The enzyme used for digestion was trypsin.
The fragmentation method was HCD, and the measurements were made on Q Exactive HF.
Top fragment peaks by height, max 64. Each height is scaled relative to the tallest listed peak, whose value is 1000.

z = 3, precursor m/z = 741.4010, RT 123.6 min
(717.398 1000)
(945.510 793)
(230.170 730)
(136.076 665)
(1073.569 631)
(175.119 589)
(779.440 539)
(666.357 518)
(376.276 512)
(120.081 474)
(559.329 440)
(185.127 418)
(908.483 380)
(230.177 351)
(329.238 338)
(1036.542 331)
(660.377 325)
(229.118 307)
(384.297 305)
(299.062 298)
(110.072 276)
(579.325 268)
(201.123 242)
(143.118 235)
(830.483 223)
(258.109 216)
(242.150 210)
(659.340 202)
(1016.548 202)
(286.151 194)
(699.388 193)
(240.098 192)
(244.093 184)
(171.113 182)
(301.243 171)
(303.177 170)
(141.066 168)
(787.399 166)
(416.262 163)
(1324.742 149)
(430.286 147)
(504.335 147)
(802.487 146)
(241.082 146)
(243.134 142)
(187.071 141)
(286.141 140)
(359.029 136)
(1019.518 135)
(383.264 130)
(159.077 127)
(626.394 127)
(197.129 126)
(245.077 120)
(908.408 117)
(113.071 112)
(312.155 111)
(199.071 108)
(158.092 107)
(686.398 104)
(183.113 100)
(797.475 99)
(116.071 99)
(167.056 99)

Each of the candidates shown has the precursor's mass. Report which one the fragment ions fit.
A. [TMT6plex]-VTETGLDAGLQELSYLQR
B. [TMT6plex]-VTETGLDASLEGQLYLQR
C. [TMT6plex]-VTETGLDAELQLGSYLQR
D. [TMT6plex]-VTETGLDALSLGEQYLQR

A: [TMT6plex]-VTETGLDAGLQELSYLQR.

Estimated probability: 0.99
Explained peaks:
imm. Y 136.076
int(TG-H2O) 141.066
int(GL-CO) 143.118
y1-NH3 158.092
int(TG) 159.077
int(GL) 171.113
y1 175.119
int(LS-H2O) 183.113
int(DA) 187.071
int(LS) 201.123
int(LD) 229.118
tag ion 230.170
int(QE-H2O) 240.098
int(LQ) 242.150
int(EL) 243.134
int(DAG) 244.093
int(QE) 258.109
int(GLD) 286.141
y2-NH3 286.151
a1 301.243
y2 303.177
b1 329.238
y3 416.262
b2 430.286
b3 559.329
y4 579.325
b4 660.377
y5 666.357
b5-H2O 699.388
b5 717.398
y6 779.440
a6 802.487
b6 830.483
y7 908.483
b7 945.510
b8 1016.548
y8-NH3 1019.518
y8 1036.542
b9 1073.569